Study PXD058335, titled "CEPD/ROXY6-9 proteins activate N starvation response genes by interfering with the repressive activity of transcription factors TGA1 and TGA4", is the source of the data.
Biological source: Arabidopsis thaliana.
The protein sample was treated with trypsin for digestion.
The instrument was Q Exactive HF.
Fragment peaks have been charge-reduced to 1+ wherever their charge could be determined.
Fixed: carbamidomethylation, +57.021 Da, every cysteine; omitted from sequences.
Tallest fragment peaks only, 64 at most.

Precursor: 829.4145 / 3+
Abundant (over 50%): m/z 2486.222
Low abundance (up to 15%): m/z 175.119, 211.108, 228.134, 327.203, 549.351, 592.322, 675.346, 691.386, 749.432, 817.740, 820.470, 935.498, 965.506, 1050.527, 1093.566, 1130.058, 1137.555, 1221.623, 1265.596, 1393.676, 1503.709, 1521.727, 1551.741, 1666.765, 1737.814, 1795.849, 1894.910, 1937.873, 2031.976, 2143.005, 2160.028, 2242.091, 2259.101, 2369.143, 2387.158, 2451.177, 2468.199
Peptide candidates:
#1 VQVQHVHHQQQSDDAAEVFKR: 99%
Modified residues: none; Elemental formula: C106H164N36O34; Monoisotopic mass: 2485.2211 Da; Mass error: +0.2 ppm; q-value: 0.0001; Source protein: Protein ELC (ELC, Q9LHG8); Protein positions: 205-225; Order taken from the database: A16-E17, V18-K20
Marked peaks: [(175.119, "y1"), (211.108, "b2-NH3"), (228.134, "b2"), (327.203, "b3"), (549.351, "y4"), (592.322, "b5"), (675.346, "b11²⁺"), (691.386, "b6"), (749.432, "y6"), (820.470, "y7"), (935.498, "y8"), (965.506, "b8"), (1050.527, "y9"), (1093.566, "b9"), (1130.058, "y19²⁺"), (1137.555, "y10"), (1221.623, "b10"), (1393.676, "y12"), (1503.709, "y13-H2O"), (1521.727, "y13"), (1551.741, "b13"), (1666.765, "b14"), (1737.814, "b15"), (1795.849, "y15"), (1894.910, "y16"), (1937.873, "b17"), (2031.976, "y17"), (2143.005, "y18-NH3"), (2160.028, "y18"), (2242.091, "y19-NH3"), (2259.101, "y19"), (2369.143, "y20-H2O"), (2387.158, "y20"), (2486.222, "precursor")]